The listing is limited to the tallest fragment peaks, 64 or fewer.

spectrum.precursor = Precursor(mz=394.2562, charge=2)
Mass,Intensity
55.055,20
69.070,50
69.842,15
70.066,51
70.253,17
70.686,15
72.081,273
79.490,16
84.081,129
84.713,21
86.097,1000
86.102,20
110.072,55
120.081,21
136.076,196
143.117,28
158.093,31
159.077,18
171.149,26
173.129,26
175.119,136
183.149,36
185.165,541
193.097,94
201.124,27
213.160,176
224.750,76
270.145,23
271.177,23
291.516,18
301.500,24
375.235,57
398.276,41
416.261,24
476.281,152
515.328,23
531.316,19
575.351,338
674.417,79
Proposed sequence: IVVTSLR, very strong, 99%
Chemical formula: C35H66N10O10
Calculated monoisotopic mass: 786.4963 Da
Intensity explained: 73%
Bonds covered: 5 of 6
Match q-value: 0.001
Order not fixed by the main ion series: S5-L6
Matched peaks: 72.081 immonium V, 86.097 immonium L/I, 158.093 y1-17, 173.129 internal VT-28, 175.119 y1, 185.165 a2, 201.124 internal VT, 213.160 b2, 271.177 y2-17, 375.235 y3, 476.281 y4, 575.351 y5, 674.417 y6

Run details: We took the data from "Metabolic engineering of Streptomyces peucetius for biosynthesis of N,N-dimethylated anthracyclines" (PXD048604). Sample: Streptomyces peucetius subsp. caesius. Proteolysis: trypsin. Acquired on Q Exactive HF with HCD.